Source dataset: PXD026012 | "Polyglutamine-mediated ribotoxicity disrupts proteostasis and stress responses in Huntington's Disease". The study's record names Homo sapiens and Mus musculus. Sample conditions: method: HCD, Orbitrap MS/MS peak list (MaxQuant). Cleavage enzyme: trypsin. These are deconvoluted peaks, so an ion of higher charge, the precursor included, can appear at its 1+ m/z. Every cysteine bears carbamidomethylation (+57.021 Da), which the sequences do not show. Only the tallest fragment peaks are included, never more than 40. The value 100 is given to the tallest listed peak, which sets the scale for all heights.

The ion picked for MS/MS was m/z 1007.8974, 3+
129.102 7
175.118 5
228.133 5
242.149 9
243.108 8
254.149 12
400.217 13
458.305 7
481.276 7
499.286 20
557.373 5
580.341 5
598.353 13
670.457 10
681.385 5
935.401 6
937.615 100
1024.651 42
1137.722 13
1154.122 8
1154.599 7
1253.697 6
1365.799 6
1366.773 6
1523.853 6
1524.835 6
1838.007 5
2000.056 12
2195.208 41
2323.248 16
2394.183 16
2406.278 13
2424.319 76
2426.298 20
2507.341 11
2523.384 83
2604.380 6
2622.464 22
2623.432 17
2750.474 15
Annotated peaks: -
Suggested sequence: unidentified
Precursor neutral mass: 3020.670 Da